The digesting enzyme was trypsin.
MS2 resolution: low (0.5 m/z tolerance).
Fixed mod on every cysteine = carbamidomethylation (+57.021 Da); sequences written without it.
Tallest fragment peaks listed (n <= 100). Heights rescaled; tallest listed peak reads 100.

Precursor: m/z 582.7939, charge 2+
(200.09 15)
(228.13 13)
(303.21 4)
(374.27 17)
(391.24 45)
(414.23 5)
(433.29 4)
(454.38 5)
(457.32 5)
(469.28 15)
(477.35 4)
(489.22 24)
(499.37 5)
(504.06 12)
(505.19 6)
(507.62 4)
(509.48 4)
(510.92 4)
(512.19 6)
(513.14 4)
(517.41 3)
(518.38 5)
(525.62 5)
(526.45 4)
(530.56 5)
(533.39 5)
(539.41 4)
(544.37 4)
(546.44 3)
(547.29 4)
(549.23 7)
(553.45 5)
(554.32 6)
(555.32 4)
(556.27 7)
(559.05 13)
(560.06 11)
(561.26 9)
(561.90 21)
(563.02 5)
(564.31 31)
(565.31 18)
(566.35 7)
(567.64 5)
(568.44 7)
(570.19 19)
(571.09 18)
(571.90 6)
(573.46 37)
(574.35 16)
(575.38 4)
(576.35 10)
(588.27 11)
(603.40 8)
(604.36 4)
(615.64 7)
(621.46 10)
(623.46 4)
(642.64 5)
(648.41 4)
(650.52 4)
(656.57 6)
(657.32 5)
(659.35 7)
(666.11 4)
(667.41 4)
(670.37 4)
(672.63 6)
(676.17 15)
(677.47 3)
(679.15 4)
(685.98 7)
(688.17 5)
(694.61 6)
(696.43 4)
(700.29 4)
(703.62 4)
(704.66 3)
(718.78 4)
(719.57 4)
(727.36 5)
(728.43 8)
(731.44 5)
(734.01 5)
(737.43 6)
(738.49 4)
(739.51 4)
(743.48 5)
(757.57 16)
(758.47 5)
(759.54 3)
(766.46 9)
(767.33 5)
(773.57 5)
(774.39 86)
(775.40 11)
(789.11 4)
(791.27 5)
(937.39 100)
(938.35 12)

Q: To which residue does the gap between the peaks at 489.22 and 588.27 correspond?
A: The step is 99.05; valine (V) has residue mass 99.07 and matches it.

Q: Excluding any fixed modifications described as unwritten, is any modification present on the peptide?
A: No, none.

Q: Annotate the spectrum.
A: 200.09 (a2); 228.13 (b2); 303.21 (y3); 374.27 (y4); 391.24 (b3); 469.28 (y8++); 489.22 (y5); 549.23 (a4); 570.19 (y6-H2O); 573.46 (prec-H2O++); 588.27 (y6); 659.35 (b5-NH3); 774.39 (y7); 775.40 (y7 M+1); 791.27 (b6); 937.39 (y8); 938.35 (y8 M+1)

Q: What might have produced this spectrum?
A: NLYWVDAGAR
Assignment confidence: 99%

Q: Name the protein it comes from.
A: Sortilin-related receptor (CGI_10011205, K1QXA9), residues 808 to 817.

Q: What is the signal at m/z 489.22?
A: Assignment for m/z 489.22: y5, i.e. the last 5 residues (DAGAR), charge 1+.

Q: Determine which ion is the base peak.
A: Ion: y8. m/z: 937.39. Corresponds to the last 8 residues (YWVDAGAR), charge 1+.